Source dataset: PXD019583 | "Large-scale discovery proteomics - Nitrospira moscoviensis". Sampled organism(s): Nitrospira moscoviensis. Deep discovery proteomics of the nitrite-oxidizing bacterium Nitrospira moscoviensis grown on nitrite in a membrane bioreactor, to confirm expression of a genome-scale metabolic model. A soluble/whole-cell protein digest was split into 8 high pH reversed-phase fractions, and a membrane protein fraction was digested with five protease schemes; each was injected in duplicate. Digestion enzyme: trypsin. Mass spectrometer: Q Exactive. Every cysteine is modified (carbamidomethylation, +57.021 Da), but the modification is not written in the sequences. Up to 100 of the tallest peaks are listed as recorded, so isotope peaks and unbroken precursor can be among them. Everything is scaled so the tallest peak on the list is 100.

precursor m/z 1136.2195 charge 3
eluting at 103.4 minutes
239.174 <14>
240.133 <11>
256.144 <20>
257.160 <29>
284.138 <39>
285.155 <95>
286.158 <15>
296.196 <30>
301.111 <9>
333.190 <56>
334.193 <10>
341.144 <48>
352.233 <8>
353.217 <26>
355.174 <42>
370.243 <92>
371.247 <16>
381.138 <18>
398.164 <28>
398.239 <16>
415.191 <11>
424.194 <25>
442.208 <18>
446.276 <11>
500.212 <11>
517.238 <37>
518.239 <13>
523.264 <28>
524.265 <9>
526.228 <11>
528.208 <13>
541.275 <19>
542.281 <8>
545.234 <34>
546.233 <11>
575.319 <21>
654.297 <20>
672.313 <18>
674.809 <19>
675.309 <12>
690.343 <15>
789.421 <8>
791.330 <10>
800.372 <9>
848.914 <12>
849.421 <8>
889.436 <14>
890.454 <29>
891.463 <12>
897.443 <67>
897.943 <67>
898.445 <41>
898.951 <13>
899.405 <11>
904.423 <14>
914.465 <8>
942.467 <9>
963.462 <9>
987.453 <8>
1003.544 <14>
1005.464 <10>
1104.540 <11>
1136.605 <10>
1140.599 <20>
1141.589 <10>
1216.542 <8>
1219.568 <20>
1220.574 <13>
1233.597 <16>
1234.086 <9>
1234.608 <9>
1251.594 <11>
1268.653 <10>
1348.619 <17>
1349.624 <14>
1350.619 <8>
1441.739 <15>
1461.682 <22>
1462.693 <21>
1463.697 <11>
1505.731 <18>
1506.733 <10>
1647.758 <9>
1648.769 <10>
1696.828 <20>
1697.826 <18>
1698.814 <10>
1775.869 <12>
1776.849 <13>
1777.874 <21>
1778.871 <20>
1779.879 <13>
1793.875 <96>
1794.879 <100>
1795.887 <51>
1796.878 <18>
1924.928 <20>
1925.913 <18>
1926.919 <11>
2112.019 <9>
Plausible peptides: {"GGIGLPNEGFPWASVMPPW[Oxidation]EQHLTVDEIWK": "probable", "GGIGLPNEGFPWASVMPP[Oxidation]WEQHLTVDEIWK": "outside chance"}
These differ only in where the modification sits.
Modified residues: oxidation on W19
Calculated mass: 3405.6492 Da
Precursor error: -3.7 ppm
Intensity explained: 61%
Cleavages seen: 15 of 29
Organism: Nitrospira moscoviensis
Precursor neutral mass: 3405.637 Da
Assigned peaks, taking the likeliest candidate: 257.160 a4, 285.155 b4, 286.158 b4 isotope, 301.111 internal NEG, 333.190 y2, 334.193 y2 isotope, 341.144 internal PNE, 355.174 internal PWA, 370.243 a5, 371.247 a5 isotope, 398.164 internal PNEG, 398.239 b5, 442.208 internal PWAS, 446.276 y3, 526.228 internal PPW[Oxidation]E, 541.275 internal PWASV, 542.281 internal PWASV isotope, 545.234 internal PNEGF, 546.233 internal PNEGF isotope, 575.319 y4, 672.313 internal PWASVM, 690.343 y5, 789.421 y6, 848.914 y13++, 849.421 y13++ isotope, 890.454 y7, 891.463 y7 isotope, 897.443 y14++, 897.943 y14++ isotope, 898.445 y14++ 2nd isotope, 898.951 y14++ 3rd isotope, 914.465 a10, 942.467 b10, 1003.544 y8, 1140.599 y9, 1268.653 y10, 1696.828 y13, 1697.826 y13 isotope, 1775.869 y14-H2O, 1776.849 y14-NH3, 1793.875 y14, 1794.879 y14 isotope, 1795.887 y14 2nd isotope, 1796.878 y14 3rd isotope, 1924.928 y15